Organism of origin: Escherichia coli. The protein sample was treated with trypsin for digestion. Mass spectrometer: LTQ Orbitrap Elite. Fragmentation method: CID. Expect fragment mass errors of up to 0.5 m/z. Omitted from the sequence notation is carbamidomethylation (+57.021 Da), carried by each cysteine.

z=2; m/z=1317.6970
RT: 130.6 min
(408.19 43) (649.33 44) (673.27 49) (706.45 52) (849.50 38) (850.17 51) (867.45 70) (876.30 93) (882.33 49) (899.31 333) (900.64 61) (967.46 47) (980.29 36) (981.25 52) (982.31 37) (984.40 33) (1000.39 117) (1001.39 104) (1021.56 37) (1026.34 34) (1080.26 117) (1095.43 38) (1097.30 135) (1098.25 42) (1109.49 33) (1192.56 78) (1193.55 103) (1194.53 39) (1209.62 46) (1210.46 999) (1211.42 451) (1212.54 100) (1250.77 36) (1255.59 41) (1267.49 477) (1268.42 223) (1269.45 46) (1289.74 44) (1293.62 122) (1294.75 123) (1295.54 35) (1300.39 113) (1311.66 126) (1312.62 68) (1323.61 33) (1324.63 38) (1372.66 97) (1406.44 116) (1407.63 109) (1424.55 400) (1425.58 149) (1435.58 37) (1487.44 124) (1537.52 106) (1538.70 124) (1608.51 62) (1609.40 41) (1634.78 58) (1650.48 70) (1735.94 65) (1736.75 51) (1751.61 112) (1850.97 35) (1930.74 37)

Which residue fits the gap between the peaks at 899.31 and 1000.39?
Delta = 101.08; match: threonine (T) (residue mass 101.05).

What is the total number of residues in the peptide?
Length: 23 residues.

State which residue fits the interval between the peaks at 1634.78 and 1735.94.
For a gap of 101.16, the match is threonine (T), with residue mass 101.05.

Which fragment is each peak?
673.27 [y(5)] | 899.31 [y(7) +PE] | 1000.39 [y(8) +T] | 1311.66 [y(11) +TPL] | 1424.55 [y(12) +I] | 1537.52 [y(13) +L] | 1850.97 [y(16) +NQA] | 1026.34 [b(9)] | 1097.30 [b(10) +A] | 1323.61 [b(12) +LI] | 1634.78 [b(15) +TPL] | 1735.94 [b(16) +T] | 882.33 [y(7)-17] | 1095.43 [y(9)-18] | 1293.62 [y(11)-18] | 1080.26 [b(10)-17] | 1193.55 [b(11)-17 or y(10)-17] | 1210.46 [y(10) or b(11)] | 1406.44 [b(13)-18 or y(12)-18] | 1098.25 [b(10)+i] | 1312.62 [y(11)+i] | 1425.58 [y(12)+i] | 1538.70 [y(13)+i]

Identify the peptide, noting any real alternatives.
LVIDDIDNQALITPLTPEQNQQR
Estimated confidence: secure
Lower-ranked matches: none in contention

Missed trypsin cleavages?
Missed sites: 0.